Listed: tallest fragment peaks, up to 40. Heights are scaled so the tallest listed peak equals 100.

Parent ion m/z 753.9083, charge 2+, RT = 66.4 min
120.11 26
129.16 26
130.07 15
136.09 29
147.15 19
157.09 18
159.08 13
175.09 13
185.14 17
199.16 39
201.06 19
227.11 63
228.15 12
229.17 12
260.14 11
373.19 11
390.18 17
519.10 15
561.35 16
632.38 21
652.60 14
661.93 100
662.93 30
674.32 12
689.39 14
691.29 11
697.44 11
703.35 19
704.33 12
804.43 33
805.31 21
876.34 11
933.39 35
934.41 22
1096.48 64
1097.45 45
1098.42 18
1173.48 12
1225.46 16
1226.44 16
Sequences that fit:
1. LAPEYETAATSLLK	0.99
Mods: none | Elemental formula: C68H111N15O23 | Matched intensity: 57% | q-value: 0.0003 | From protein: Protein disulfide-isomerase (A0A913YKW8) | Organism: Exaiptasia diaphana | Measured neutral mass: 1505.802 Da | Residues the ladder does not order: T7-A8, T10-S11
What each peak is: y12++ = 661.93; y10 = 1096.48; y10 isotope = 1097.45; y9 = 933.39; y8 = 804.43; Imm-Y = 136.09; y1-H2O = 129.16; y9 isotope = 934.41; y6 = 632.38; y8 isotope = 805.31; b6 or y7 = 703.35; y1 = 147.15; a2 = 157.09; b2 = 185.14; y11 = 1225.46; y5 = 561.35; y2 = 260.14; y3 = 373.19; y13++ = 697.44

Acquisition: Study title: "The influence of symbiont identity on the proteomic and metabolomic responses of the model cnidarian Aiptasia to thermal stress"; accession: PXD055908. Organism: Exaiptasia diaphana. Recorded for this sample: material: host tissue fraction (symbionts removed). Proteins were digested with trypsin. MS/MS on Orbitrap Fusion Lumos, fragmentation by HCD. The fragment scans are low resolution (about ±0.5 m/z).